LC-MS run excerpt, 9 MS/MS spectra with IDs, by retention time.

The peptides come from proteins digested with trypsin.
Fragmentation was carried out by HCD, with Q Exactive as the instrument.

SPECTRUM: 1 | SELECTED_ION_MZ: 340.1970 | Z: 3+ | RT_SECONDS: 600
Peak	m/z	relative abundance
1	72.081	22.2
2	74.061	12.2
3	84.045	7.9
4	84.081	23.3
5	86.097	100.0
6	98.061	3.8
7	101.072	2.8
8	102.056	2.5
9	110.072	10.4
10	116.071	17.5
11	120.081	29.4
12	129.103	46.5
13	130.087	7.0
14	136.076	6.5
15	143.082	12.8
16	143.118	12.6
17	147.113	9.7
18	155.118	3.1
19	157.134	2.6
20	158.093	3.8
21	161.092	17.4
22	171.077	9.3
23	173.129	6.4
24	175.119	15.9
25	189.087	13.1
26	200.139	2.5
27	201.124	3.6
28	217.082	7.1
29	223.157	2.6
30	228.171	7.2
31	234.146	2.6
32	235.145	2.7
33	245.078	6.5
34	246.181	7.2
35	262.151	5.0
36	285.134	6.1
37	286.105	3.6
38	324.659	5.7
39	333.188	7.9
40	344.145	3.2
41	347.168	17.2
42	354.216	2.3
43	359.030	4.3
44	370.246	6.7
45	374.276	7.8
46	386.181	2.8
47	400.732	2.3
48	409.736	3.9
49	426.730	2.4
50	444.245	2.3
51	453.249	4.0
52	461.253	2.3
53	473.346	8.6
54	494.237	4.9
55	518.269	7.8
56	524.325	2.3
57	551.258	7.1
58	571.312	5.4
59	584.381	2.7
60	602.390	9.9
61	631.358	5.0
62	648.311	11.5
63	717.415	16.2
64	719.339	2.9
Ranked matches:
- LSTDEVKVK (0.99)
Modified residues: none
Precursor neutral mass: 1017.569 Da
Explained peaks: {"86.097": "imm. L/I", "129.103": "y1-H2O+", "84.081": "imm. K-NH3", "72.081": "imm. V", "717.415": "y6+", "74.061": "y1++", "602.390": "y5+", "147.113": "y1+", "473.346": "y4+", "84.045": "imm. E-H2O", "374.276": "y3+", "228.171": "y2-H2O+", "246.181": "y2+", "130.087": "y1-NH3+", "173.129": "a2+", "453.249": "y8++", "409.736": "y7++", "201.124": "b2+", "344.145": "DEV internal", "584.381": "y5-H2O+", "102.056": "imm. E", "400.732": "y7-H2O++", "444.245": "y8-H2O++"}

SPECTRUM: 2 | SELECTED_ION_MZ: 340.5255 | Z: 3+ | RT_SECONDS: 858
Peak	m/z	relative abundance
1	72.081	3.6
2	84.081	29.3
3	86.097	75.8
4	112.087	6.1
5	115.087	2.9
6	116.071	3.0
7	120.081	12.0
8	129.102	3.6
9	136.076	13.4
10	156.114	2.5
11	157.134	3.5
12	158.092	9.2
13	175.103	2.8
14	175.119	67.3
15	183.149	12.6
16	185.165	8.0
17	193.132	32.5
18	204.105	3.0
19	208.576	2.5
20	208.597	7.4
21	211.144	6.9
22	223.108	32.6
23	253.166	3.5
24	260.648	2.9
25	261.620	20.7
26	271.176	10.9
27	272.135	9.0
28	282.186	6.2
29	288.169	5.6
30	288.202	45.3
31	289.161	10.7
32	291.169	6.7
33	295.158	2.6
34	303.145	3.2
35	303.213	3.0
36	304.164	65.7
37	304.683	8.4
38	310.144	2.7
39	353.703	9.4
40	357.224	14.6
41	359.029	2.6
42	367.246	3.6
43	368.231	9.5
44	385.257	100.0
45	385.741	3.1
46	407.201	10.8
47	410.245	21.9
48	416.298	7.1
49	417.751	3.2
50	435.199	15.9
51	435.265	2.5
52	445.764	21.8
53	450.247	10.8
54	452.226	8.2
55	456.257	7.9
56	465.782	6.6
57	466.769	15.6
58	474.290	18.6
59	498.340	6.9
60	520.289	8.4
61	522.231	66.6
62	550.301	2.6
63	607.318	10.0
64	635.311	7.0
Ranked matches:
- SYRDLPLR (0.99)
Modified residues: none
Precursor neutral mass: 1018.555 Da
Explained peaks: {"385.257": "y3+", "86.097": "imm. L/I", "175.119": "y1+", "522.231": "b4+", "288.202": "y2+", "223.108": "a2+", "193.132": "y3++", "261.620": "b4++", "435.199": "YRD internal", "466.769": "y7++", "136.076": "imm. Y", "183.149": "LP-CO internal", "271.176": "y2-NH3+", "407.201": "b3+", "607.318": "a5+", "368.231": "y3-NH3+", "158.092": "y1-NH3+", "272.135": "RD internal", "635.311": "b5+", "498.340": "y4+", "211.144": "LP internal", "112.087": "imm. R-NH3", "367.246": "y3-H2O+", "204.105": "b3++"}

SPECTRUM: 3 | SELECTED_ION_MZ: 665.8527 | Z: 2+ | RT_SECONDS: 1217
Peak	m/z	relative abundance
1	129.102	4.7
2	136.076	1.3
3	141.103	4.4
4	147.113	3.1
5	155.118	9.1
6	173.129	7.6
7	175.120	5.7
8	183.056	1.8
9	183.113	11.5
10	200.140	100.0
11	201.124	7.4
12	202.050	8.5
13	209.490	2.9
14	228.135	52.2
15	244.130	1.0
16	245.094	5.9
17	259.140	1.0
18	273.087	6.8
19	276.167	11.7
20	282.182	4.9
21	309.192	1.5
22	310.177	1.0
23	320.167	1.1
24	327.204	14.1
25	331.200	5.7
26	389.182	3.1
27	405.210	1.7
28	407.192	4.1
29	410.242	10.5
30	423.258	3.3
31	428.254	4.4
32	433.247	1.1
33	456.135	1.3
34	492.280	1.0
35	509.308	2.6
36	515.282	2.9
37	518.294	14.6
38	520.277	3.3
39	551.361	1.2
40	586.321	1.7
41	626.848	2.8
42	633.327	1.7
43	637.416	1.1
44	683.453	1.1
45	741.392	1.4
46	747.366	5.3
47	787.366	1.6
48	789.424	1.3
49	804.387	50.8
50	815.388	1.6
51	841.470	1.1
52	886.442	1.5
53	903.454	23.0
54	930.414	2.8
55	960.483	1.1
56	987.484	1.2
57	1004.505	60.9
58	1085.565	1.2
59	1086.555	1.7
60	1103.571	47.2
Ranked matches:
- NIVTVGNDIETR (0.99)
Modified residues: none
Precursor neutral mass: 1329.691 Da
Explained peaks: {"200.140": "a2+", "1004.505": "y9+", "228.135": "b2+", "804.387": "y7+", "1103.571": "y10+", "903.454": "y8+", "518.294": "y4+", "327.204": "b3+", "276.167": "y2+", "183.113": "VT-H2O internal", "410.242": "b4-H2O+", "173.129": "VT-CO internal", "201.124": "VT internal", "175.120": "y1+", "747.366": "y6+", "428.254": "b4+", "509.308": "b5-H2O+", "1086.555": "y10-NH3+", "633.327": "y5+", "405.210": "y3+", "787.366": "y7-NH3+", "309.192": "b3-H2O+", "1085.565": "y10-H2O+", "987.484": "y9-NH3+", "310.177": "b3-NH3+", "259.140": "y2-NH3+"}

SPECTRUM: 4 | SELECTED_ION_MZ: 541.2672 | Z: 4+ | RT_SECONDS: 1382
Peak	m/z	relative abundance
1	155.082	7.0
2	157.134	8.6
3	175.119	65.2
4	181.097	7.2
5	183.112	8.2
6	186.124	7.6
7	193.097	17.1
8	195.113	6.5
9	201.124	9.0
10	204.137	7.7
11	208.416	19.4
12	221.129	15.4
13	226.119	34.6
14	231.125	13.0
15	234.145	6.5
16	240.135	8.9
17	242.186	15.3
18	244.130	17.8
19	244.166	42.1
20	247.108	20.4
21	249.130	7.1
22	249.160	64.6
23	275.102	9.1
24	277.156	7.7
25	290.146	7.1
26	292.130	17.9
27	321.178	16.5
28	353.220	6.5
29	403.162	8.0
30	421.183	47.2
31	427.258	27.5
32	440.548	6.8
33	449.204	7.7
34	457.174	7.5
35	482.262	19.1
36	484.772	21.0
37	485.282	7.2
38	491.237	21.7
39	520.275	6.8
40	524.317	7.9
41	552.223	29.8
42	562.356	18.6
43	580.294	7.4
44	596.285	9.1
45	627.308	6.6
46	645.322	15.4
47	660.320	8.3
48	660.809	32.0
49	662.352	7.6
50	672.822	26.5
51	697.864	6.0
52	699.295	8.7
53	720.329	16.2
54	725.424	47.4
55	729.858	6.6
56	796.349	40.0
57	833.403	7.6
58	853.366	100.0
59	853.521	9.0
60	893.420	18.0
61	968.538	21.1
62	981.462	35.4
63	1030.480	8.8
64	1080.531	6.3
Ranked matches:
- LKEYQYQEVKGPFMMDR (0.99)
Modified residues: none
Precursor neutral mass: 2161.040 Da
Explained peaks: {"853.366": "y7+", "175.119": "y1+", "421.183": "y3+", "796.349": "y6+", "981.462": "y8+", "660.809": "y11-NH3++", "552.223": "y4+", "491.237": "y8++", "645.322": "b5-NH3+", "242.186": "b2+", "596.285": "y10-H2O++", "699.295": "y5+", "660.320": "y11-H2O++", "662.352": "b5+", "290.146": "y2+", "353.220": "b3-H2O+", "1080.531": "y9+"}

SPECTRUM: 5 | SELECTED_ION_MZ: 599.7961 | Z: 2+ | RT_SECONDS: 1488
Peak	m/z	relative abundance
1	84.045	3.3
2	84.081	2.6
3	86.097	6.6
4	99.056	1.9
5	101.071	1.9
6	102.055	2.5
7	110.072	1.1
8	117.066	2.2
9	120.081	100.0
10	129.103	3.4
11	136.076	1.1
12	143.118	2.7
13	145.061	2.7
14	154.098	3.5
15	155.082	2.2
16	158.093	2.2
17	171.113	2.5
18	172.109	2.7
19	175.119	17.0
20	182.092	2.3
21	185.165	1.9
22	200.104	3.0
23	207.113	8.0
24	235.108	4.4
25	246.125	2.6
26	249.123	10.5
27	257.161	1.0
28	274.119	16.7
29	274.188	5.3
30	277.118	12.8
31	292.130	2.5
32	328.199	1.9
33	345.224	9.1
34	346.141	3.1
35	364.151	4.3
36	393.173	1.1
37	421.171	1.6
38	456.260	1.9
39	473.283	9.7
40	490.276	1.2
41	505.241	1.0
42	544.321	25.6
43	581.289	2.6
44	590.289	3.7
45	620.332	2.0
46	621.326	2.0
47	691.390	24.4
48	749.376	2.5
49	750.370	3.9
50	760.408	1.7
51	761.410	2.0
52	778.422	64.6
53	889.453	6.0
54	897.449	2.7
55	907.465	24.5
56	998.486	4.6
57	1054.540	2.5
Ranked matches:
- GSFESFAQAVR (0.99)
Modified residues: none
Precursor neutral mass: 1197.578 Da
Explained peaks: {"120.081": "imm. F", "778.422": "y7+", "544.321": "y5+", "907.465": "y8+", "691.390": "y6+", "175.119": "y1+", "274.119": "b3-H2O+", "277.118": "FE internal", "249.123": "FE-CO internal", "473.283": "y4+", "345.224": "y3+", "207.113": "SF-CO internal", "889.453": "y8-H2O+", "274.188": "y2+", "235.108": "SF internal", "364.151": "SFE internal", "84.045": "imm. E-H2O", "346.141": "SFE-H2O internal", "200.104": "AQ internal", "143.118": "AV-CO internal", "145.061": "b2+", "172.109": "AQ-CO internal", "102.055": "imm. E", "171.113": "AV internal", "292.130": "b3+", "1054.540": "y9+", "158.093": "y1-NH3+", "117.066": "a2+", "101.071": "imm. Q", "328.199": "y3-NH3+", "456.260": "y4-NH3+", "760.408": "y7-H2O+", "421.171": "b4+", "257.161": "y2-NH3+"}

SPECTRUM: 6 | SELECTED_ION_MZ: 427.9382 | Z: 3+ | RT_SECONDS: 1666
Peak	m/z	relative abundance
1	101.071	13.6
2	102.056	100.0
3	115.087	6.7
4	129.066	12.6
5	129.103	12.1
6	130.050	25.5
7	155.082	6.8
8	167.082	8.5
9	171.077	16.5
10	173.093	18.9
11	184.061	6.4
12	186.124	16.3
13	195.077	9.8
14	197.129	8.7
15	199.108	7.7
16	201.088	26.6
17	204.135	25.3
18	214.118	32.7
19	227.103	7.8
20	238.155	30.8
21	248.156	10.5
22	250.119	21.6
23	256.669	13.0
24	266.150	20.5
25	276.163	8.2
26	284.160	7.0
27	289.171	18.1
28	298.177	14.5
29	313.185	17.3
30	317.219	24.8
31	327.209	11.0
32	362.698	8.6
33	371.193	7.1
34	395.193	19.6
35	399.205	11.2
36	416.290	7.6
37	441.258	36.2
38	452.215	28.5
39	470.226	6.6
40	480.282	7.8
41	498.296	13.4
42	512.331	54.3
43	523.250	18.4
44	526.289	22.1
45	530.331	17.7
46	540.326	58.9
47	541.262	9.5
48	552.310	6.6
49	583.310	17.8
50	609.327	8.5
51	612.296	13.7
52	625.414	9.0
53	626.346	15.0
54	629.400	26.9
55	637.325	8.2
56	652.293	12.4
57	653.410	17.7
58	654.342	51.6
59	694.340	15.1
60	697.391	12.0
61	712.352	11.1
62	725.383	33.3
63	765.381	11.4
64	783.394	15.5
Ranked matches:
- GRLNVLVNVLGK (0.99)
Modified residues: none
Precursor neutral mass: 1280.793 Da
Explained peaks: {"540.326": "b5+", "512.331": "a5+", "441.258": "b4+", "629.400": "y6+", "204.135": "y2+", "317.219": "y3+", "530.331": "y5+", "653.410": "b6+", "186.124": "y2-H2O+", "129.103": "y1-H2O+", "625.414": "a6+", "416.290": "y4+"}

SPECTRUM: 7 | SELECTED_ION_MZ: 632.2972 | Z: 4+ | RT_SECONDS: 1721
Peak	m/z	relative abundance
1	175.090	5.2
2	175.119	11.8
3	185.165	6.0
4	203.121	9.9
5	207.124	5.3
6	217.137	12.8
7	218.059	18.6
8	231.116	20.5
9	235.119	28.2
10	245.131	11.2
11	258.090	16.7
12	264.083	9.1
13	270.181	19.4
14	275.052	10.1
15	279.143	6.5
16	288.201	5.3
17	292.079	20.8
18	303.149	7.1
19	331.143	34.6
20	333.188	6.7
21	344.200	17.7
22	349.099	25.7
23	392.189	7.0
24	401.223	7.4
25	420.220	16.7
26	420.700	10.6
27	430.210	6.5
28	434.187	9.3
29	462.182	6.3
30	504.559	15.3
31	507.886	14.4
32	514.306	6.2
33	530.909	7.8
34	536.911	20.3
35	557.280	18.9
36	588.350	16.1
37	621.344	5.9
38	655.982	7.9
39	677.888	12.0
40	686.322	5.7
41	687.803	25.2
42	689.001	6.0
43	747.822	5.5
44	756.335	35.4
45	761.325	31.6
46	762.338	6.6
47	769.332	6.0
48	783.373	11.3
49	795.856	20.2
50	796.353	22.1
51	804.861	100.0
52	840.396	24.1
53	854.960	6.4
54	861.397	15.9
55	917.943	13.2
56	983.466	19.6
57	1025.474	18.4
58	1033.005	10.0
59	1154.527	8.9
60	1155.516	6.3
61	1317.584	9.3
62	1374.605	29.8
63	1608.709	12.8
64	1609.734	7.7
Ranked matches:
- MC[Carbamidomethyl]GLVMLLPHGYEGQGPEHSSAR (0.99)
Modified residues: carbamidomethylation on C2
Precursor neutral mass: 2525.160 Da
Explained peaks: {"804.861": "y15++", "756.335": "y14++", "331.143": "C[Carbamidomethyl]GL internal", "1374.605": "y13+", "235.119": "PH internal", "349.099": "b3+", "687.803": "y13++", "840.396": "y8+", "796.353": "y15-NH3++", "292.079": "b2+", "231.116": "VM internal", "536.911": "y15+++", "795.856": "y15-H2O++", "983.466": "y18++", "270.181": "GLV internal", "557.280": "y5+", "218.059": "C[Carbamidomethyl]G internal", "1025.474": "y10+", "344.200": "LVM internal", "420.220": "y4+", "861.397": "y16++", "504.559": "y14+++", "917.943": "y17++", "217.137": "ML-CO internal", "1608.709": "y15+", "175.119": "y1+", "783.373": "y7+", "245.131": "ML internal", "420.700": "y8++", "1033.005": "y19++", "203.121": "VM-CO internal", "434.187": "a4+", "1317.584": "y12+", "264.083": "a2+", "1154.527": "y11+", "655.982": "y18+++", "401.223": "GLVM internal", "392.189": "y7++", "333.188": "y3+", "430.210": "C[Carbamidomethyl]GLV internal", "279.143": "y5++", "462.182": "b4+", "689.001": "y19+++", "686.322": "y6+", "747.822": "y14-NH3++", "207.124": "PH-CO internal"}

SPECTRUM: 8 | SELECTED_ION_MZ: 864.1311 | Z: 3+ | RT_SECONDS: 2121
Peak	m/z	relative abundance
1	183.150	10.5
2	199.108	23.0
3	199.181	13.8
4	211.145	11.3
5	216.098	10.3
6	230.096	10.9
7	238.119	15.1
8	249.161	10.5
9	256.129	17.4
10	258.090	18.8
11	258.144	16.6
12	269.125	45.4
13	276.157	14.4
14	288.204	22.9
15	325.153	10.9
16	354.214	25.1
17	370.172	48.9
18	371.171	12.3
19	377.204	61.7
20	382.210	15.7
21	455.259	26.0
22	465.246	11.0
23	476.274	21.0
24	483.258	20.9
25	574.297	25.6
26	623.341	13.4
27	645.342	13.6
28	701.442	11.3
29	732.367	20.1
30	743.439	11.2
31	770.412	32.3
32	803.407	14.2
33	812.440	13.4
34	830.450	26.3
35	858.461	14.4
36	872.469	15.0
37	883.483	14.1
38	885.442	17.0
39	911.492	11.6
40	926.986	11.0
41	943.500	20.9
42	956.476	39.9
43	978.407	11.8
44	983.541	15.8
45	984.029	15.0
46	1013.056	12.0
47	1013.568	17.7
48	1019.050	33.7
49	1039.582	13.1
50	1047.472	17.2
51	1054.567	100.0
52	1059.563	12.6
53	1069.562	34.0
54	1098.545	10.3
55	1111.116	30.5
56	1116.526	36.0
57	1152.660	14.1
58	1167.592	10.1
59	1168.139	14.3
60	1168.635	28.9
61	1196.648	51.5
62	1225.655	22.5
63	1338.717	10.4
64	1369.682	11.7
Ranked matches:
- TPGNIAAIRPMKDGVIADFFVTEK (0.99)
Modified residues: none
Precursor neutral mass: 2589.371 Da
Explained peaks: {"1054.567": "y19++", "377.204": "y3+", "1196.648": "y22++", "370.172": "b4+", "269.125": "PGN internal", "956.476": "y8+", "1069.562": "y9+", "1019.050": "y18++", "770.412": "y6+", "1111.116": "y20++", "1168.635": "y10+", "830.450": "y23+++", "199.108": "b2+", "1225.655": "y11+", "476.274": "y4+", "483.258": "b5+", "256.129": "b3+", "885.442": "y7+", "258.144": "y2-H2O+", "983.541": "y17++", "382.210": "PGNI internal", "238.119": "b3-H2O+", "276.157": "y2+", "858.461": "p-NH3+++", "1168.139": "y21++", "623.341": "y5+", "465.246": "b5-H2O+", "926.986": "y16++"}

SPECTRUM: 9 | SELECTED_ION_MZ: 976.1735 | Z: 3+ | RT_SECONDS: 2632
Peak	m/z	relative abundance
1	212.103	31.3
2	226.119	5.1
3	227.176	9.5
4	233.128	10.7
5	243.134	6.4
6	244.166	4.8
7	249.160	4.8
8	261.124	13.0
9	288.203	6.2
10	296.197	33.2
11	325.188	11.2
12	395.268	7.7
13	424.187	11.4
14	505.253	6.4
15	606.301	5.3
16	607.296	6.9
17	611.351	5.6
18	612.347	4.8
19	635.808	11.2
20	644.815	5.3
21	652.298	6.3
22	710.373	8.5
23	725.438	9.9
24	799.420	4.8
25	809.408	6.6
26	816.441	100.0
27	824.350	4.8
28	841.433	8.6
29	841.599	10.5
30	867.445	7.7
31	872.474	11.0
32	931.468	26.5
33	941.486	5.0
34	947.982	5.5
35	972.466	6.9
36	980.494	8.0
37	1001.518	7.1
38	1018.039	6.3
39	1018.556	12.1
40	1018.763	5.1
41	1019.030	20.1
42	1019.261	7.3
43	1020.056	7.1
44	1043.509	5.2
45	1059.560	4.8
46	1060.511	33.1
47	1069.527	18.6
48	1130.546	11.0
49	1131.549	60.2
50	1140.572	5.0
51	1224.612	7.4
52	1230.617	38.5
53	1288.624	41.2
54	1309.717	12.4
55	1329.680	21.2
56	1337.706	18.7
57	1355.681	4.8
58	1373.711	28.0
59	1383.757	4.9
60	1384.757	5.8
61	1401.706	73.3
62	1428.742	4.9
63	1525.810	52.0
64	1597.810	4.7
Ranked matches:
- NLDRLLM[Oxidation]EETGIPVVVAEDPLTC[Carbamidomethyl]VAR (0.99)
Modified residues: oxidation on M7 and carbamidomethylation on C23
Precursor neutral mass: 2925.499 Da
Explained peaks: {"816.441": "y7+", "1401.706": "b12+", "1131.549": "y10+", "1525.810": "y14+", "1288.624": "b11+", "1230.617": "y11+", "296.197": "PVV internal", "1060.511": "y9+", "1373.711": "a12+", "931.468": "y8+", "1329.680": "y12+", "1019.030": "y19-H2O++", "1337.706": "b12-CH4SO+", "635.808": "b11-H2O++", "872.474": "b7+", "1130.546": "b9+", "725.438": "b6+", "227.176": "LL internal", "395.268": "PVVV internal", "1001.518": "b8+", "607.296": "b10-H2O++", "505.253": "y4+", "644.815": "b11++", "606.301": "y5+", "1428.742": "y13+", "612.347": "b5+", "799.420": "b14++", "1597.810": "b14+"}